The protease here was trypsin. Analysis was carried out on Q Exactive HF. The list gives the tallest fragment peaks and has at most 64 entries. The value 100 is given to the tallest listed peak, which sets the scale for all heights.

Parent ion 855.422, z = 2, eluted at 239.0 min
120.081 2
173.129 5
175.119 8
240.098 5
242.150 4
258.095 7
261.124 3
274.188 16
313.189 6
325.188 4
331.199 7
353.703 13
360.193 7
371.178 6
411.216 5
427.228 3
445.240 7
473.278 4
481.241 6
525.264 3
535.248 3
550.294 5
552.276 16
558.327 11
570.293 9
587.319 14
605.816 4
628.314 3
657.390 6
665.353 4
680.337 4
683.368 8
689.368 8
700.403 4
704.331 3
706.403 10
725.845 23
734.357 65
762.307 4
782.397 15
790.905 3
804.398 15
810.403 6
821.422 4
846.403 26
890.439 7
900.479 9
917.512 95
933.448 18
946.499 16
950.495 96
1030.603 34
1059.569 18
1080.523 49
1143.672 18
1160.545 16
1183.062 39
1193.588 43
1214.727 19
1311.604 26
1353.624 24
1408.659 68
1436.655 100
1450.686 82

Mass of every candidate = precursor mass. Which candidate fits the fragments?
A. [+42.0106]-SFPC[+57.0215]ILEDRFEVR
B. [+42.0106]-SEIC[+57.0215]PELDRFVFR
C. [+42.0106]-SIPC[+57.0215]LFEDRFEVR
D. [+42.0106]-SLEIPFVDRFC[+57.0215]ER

The answer is C. Ion types: b and y; matched: 9 for A, 2 for B, 11 for C and 4 for D.

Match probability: 99%
Peak identities: [(120.081, "Imm-F"), (175.119, "y1"), (274.188, "y2"), (371.178, "internal IPC[+57.0215]"), (411.216, "y6(2+)"), (550.294, "y4"), (605.816, "y9(2+)"), (689.368, "y5-NH3"), (706.403, "y5"), (725.845, "y11-NH3(2+)"), (734.357, "y11(2+)"), (790.905, "y12(2+)"), (804.398, "y6-NH3"), (821.422, "y6"), (933.448, "y7-NH3"), (1080.523, "y8-NH3"), (1160.545, "b9"), (1193.588, "y9-NH3"), (1353.624, "y10-NH3"), (1408.659, "a11"), (1436.655, "b11"), (1450.686, "y11-NH3")]